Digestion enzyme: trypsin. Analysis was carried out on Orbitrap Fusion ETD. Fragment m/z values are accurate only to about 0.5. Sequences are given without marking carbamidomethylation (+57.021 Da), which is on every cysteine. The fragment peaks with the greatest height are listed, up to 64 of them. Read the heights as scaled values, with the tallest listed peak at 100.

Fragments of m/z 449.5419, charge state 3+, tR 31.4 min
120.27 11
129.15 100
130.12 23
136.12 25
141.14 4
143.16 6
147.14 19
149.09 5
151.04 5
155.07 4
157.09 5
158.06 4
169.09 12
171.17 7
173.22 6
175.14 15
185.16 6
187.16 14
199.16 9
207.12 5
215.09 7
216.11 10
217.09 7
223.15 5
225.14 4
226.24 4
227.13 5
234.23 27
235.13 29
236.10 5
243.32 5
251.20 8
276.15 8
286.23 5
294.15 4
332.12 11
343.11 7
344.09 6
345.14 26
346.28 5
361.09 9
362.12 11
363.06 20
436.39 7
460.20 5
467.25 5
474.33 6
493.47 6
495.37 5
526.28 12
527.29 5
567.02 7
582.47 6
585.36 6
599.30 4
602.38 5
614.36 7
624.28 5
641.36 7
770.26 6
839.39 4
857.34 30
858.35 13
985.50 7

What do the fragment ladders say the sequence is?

The precursor appears at m/z 449.5419 with charge 3+; its neutral mass is 1345.604 Da.

y ladder, read from the C-terminal end, beginning with water plus a proton (19.018):
y1 147.14: +128.12 = K/Q
y2 234.23: +87.09 = S
y3 363.06: +128.83 = E
y4 526.28: +163.22 = Y
y5 641.36: +115.08 = D
y6 770.26: +128.90 = E
y7 857.34: +87.08 = S
y8 985.50: +128.16 = K/Q
From: last y ion; to: whole peptide (MH+); difference: 361.11 = an unread stretch

The b ions, taken from the N-terminus, build up from a proton (1.007):
b2 215.09: +214.08 = tentatively D + V, or L/I + T, order unknown
b3 362.12: +147.03 = F

Partial sequence: [214.08]F(K/Q)SEDYES(K/Q).

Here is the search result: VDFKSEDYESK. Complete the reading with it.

214.08 = VD (calculated 214.095)
The whole peptide comes to 1345.604 Da, against 1345.604 measured.

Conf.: 0.99
Peak annotations: 120.27 F immonium, 129.15 y1-H2O, 136.12 Y immonium, 147.14 y1, 187.16 a2, 215.09 b2, 216.11 y2-H2O, 234.23 y2, 362.12 b3, 363.06 y3, 526.28 y4, 527.29 y4 isotope, 641.36 y5, 770.26 y6, 839.39 y7-H2O, 857.34 y7, 858.35 y7 isotope, 985.50 y8